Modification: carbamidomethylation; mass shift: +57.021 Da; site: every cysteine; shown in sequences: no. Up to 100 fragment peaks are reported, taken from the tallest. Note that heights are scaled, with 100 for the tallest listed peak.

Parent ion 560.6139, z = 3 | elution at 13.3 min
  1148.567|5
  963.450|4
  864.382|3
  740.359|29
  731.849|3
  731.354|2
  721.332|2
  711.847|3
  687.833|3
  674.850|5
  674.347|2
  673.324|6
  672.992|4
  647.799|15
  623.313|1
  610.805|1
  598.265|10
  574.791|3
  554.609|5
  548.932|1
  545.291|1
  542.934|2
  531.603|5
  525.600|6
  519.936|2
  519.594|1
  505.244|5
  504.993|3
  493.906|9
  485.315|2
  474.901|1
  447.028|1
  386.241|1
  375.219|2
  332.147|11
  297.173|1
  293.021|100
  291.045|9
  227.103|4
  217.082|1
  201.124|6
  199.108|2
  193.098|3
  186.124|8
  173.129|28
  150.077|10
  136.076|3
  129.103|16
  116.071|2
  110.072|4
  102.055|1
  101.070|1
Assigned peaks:
ion	m/z
immonium E	102.055
a2	173.129
b2	201.124
y2-H2O	217.082
y3	332.147
b4	386.241
y12+++	474.901
b5	485.315
y13+++	493.906
y14+++	531.603
precursor-H2O+++	554.609
y10++	598.265
b11++	610.805
y11++	647.799
b12++	674.850
y12++	711.847
y13-H2O++	731.354
y13-NH3++	731.849
y13++	740.359
Best candidate: SLGKVGTRCCTKPES, 99%
Formula: C67H118N22O24S2 | Error: +4.0 ppm | Matched intensity: 38% | Bonds covered: 7 of 14 | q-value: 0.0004 | Source protein: Albumin (ALB, P02769) | Protein positions: 452-466 | Taxon: Bos taurus | Observed mass: 1678.820 Da

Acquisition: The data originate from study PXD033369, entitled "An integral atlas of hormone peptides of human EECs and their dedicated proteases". The sample was prepared from Homo sapiens. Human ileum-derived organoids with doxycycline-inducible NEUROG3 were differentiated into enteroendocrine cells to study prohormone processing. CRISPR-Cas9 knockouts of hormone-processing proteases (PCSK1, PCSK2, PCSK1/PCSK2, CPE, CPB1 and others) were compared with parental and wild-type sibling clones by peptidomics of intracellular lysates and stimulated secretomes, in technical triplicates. The sample: genotype: wild type. Protease treatment was omitted before the peptides were measured. Acquisition was done on Orbitrap Exploris 480.